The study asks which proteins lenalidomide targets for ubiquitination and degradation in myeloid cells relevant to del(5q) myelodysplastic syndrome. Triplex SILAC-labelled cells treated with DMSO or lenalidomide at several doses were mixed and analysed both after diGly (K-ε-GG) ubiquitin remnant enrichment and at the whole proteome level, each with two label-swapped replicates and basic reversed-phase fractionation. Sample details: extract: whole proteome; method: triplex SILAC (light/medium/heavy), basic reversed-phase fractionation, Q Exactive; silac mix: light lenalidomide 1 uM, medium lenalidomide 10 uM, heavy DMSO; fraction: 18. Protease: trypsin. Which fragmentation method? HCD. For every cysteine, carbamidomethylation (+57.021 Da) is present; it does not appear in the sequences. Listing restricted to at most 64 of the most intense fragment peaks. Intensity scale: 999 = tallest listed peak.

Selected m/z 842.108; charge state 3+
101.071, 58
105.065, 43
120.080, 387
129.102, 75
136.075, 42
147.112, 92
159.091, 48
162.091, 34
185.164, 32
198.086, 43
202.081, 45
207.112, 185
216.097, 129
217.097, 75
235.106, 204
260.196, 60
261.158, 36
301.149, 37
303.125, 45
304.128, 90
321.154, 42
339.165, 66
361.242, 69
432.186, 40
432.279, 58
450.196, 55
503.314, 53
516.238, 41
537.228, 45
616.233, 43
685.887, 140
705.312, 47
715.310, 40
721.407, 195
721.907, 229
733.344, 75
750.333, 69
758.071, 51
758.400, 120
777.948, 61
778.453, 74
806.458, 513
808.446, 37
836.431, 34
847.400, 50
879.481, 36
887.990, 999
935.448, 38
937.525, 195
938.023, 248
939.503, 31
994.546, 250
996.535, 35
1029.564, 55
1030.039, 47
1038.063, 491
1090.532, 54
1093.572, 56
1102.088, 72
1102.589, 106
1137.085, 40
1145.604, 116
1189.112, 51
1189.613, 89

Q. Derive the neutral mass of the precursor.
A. Evaluating 3 × (m/z − 1.00728) gives 2523.302 Da.

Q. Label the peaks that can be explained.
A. 147.112: y1 | 260.196: y2 | 361.242: y3 | 432.279: y4 | 503.314: y5 | 685.887: y15^2 | 721.407: y16^2 | 777.948: y17^2 | 806.458: y18^2 | 887.990: y19^2 | 937.525: y20^2 | 994.546: y21^2 | 1038.063: y22^2 | 1102.088: y23^2 | 1145.604: y24^2 | 1189.112: y25^2 | 235.106: b2 | 450.196: b4 | 537.228: b5 | 750.333: b7 | 1189.613: b25^2 | 129.102: y1-H2O | 879.481: y19-NH3^2 | 1093.572: y23-NH3^2 | 1137.085: y24-NH3^2 | 217.097: b2-H2O | 304.128: b3-H2O | 432.186: b4-H2O | 207.112: a2 | 836.431: prec-NH3^3 | 198.086: internal SQ-H2O | 202.081: internal SN | 216.097: internal SQ | 301.149: internal SNV | 101.071: immonium Q | 120.080: immonium F | 136.075: immonium Y | 721.907: y16^2 iso1 | 778.453: y17^2 iso1 | 938.023: y20^2 iso1 | 1102.589: y23^2 iso1

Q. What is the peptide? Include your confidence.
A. FSSQSNVYGLAGGAGGRGELLAATLK, probability 0.99

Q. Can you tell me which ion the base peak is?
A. The peak at m/z 887.990 is y19^2: the last 19 residues (YGLAGGAGGRGELLAATLK), charge 2+.